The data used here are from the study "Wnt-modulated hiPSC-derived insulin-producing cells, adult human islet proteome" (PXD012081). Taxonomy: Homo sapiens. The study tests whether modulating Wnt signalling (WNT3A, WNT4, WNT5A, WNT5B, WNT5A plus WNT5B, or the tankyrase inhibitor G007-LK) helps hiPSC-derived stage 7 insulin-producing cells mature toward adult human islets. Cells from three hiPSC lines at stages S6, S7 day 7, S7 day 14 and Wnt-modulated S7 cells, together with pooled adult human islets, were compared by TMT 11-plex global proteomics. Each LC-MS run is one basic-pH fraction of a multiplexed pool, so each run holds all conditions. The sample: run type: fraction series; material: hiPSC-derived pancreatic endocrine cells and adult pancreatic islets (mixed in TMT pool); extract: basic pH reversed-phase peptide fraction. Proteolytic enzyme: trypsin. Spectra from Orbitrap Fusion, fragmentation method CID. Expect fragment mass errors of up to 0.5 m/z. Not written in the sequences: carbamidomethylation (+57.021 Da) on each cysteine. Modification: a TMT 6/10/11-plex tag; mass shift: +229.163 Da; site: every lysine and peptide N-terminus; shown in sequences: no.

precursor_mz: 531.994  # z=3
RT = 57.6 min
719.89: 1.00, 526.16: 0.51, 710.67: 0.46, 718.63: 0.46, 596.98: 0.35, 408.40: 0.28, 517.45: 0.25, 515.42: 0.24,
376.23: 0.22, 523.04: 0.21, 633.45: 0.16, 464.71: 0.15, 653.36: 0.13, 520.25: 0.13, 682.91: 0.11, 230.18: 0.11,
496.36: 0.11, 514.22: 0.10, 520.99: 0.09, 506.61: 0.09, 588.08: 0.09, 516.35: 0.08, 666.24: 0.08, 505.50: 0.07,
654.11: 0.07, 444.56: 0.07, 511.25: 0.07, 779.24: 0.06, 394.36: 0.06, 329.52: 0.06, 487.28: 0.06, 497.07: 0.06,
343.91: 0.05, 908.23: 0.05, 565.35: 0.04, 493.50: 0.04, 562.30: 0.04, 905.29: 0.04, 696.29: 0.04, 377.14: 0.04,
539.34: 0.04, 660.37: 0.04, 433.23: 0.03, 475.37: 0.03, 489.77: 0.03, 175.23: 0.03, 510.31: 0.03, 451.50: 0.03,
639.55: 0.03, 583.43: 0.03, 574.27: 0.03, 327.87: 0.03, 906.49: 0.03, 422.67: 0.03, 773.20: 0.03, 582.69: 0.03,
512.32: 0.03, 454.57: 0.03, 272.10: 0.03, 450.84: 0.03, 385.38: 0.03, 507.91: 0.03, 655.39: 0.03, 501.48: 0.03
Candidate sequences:
1. VKEITYINR (0.99)
Mods: only the fixed ones | Elemental formula: C67[13C]8H126N16[15N]2O19 | Theoretical neutral mass: 1592.9656 Da | Share of listed intensity explained: 37% | Protein match: Secreted frizzled-related protein 2 (SFRP2, Q96HF1) | Taxon: Homo sapiens | Order taken from the database: K2-E3
Fragment ions:
719.89: 1.00 [?], 526.16: 0.51 [parent-18^3], 710.67: 0.46 [b8^2], 718.63: 0.46 [?], 596.98: 0.35 [b6^2], 408.40: 0.28 [b3^2], 517.45: 0.25 [?], 515.42: 0.24 [b5^2],
376.23: 0.22 [?], 523.04: 0.21 [?], 633.45: 0.16 [y8^2], 464.71: 0.15 [b4^2], 653.36: 0.13 [b7^2], 520.25: 0.13 [?], 682.91: 0.11 [?], 230.18: 0.11 [?],
496.36: 0.11 [?], 514.22: 0.10 [?], 520.99: 0.09 [?], 506.61: 0.09 [b5-18^2], 588.08: 0.09 [b6-18^2], 516.35: 0.08 [?], 666.24: 0.08 [y5], 505.50: 0.07 [?],
654.11: 0.07 [?], 444.56: 0.07 [?], 511.25: 0.07 [?], 779.24: 0.06 [?], 394.36: 0.06 [?], 329.52: 0.06 [?], 487.28: 0.06 [?], 497.07: 0.06 [?],
343.91: 0.05 [?], 908.23: 0.05 [?], 565.35: 0.04 [y4], 493.50: 0.04 [?], 562.30: 0.04 [?], 905.29: 0.04 [?], 696.29: 0.04 [?], 377.14: 0.04 [?],
539.34: 0.04 [?], 660.37: 0.04 [?], 433.23: 0.03 [?], 475.37: 0.03 [?], 489.77: 0.03 [?], 175.23: 0.03 [y1], 510.31: 0.03 [?], 451.50: 0.03 [?],
639.55: 0.03 [?], 583.43: 0.03 [?], 574.27: 0.03 [?], 327.87: 0.03 [?], 906.49: 0.03 [?], 422.67: 0.03 [?], 773.20: 0.03 [?], 582.69: 0.03 [?],
512.32: 0.03 [?], 454.57: 0.03 [?], 272.10: 0.03 [?], 450.84: 0.03 [?], 385.38: 0.03 [?], 507.91: 0.03 [?], 655.39: 0.03 [?], 501.48: 0.03 [?]